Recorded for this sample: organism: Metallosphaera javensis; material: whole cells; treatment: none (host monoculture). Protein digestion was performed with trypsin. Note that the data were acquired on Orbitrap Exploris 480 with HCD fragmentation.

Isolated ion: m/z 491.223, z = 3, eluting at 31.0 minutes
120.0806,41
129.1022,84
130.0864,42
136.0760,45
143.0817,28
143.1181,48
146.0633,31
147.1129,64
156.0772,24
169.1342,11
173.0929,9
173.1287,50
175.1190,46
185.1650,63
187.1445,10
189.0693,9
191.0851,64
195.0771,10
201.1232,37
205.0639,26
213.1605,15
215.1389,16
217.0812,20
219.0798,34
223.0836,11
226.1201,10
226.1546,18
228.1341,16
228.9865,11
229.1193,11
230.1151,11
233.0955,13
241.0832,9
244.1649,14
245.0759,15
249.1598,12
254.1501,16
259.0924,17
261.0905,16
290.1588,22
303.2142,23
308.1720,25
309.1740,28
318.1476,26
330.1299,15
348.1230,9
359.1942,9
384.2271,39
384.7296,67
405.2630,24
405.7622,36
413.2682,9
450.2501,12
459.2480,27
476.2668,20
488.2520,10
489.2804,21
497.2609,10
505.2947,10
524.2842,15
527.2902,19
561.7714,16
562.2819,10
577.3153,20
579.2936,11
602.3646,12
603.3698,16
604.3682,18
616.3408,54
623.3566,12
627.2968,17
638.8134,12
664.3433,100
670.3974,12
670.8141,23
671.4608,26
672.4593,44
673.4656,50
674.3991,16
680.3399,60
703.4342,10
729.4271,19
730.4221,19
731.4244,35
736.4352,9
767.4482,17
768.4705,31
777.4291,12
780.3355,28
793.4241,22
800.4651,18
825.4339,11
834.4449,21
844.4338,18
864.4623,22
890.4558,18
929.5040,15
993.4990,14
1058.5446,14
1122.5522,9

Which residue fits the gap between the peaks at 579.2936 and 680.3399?
It works out to 101.0463, which fits threonine (T) (residue mass 101.0477).

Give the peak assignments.
* 129.1022 = y1-H2O
* 130.0864 = y1-NH3
* 147.1129 = y1
* 191.0851 = a2
* 219.0798 = b2
* 303.2142 = y2
* 450.2501 = y3
* 488.2520 = y8-H2O++
* 497.2609 = y8++
* 561.7714 = y9++
* 579.2936 = y4
* 616.3408 = y5-CH4SO
* 627.2968 = y10++
* 638.8134 = y11-CH4SO++
* 670.8141 = y11++
* 680.3399 = y5
* 729.4271 = y6-CH4SO
* 793.4241 = y6
* 800.4651 = y7-CH4SO
* 864.4623 = y7
* 929.5040 = y8-CH4SO
* 993.4990 = y8
* 1058.5446 = y9-CH4SO
* 1122.5522 = y9

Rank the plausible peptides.
MSMEEAITEM[+15.9949]RK
Match probability: 99%

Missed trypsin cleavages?
1, namely after R11.

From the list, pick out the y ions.
y1, y2, y3, y4, y5, y6, y7, y8, y9, y10 and y11.

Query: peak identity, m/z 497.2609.
The peak at m/z 497.2609 belongs to y8++, i.e. the last 8 residues (EAITEMRK), charge 2+.

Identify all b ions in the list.
b2.